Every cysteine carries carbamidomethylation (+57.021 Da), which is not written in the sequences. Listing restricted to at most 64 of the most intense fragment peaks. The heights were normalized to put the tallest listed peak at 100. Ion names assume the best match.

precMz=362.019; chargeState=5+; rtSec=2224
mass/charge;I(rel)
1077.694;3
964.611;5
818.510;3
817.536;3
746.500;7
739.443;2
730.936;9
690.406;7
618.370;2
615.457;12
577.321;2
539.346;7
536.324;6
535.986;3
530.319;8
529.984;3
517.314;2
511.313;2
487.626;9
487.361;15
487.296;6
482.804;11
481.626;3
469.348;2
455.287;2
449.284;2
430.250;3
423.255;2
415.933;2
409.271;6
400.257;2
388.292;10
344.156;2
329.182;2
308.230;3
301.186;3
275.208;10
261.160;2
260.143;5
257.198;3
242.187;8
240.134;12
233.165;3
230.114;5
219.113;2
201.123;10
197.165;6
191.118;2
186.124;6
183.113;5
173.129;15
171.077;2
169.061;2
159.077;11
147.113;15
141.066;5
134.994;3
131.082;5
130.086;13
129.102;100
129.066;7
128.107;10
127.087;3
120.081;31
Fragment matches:
- y1-H2O, 129.102
- imm F, 120.081
- y1, 147.113
- a2, 173.129
- y4, 487.361
- y1-NH3, 130.086
- y5, 615.457
- b3-H2O, 240.134
- y8²⁺, 482.804
- internal TG, 159.077
- y2, 275.208
- y3, 388.292
- b2, 201.123
- y13-NH3²⁺, 730.936
- internal KI, 242.187
- y9²⁺, 539.346
- y6, 746.500
- internal GA, 129.066
- internal GK, 186.124
- y7²⁺, 409.271
- b2-H2O, 183.113
- internal TG-CO, 131.082
- internal MK, 260.143
- internal TGA, 230.114
- internal TG-H2O, 141.066
- y8, 964.611
- a4, 301.186
- y7, 817.536
- internal IF-CO, 233.165
- y5²⁺, 308.230
- internal AMKV, 430.250
- y9, 1077.694
- y2-H2O, 257.198
- y15³⁺, 535.986
- y13²⁺, 739.443
- y12³⁺, 455.287
- y4-H2O, 469.348
- internal IF, 261.160
- internal FA-CO, 191.118
- internal FA, 219.113
- internal TGKI, 400.257
- internal TGAN, 344.156
- b4, 329.182
Plausible peptides:
* VTGANTGKIFAMKVLKK (firm)
PTMs: none
Elemental formula: C82H144N22O21S
Calculated mass: 1805.0597 Da
Intensity explained: 82%
Cleavages seen: 12 of 16
Protein match: Ribosomal protein S6 kinase beta-1 (RPS6KB1, P23443)
Measured neutral mass: 1805.059 Da

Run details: The analysed material came from Homo sapiens. The sample was digested using trypsin. Fragmentation by HCD.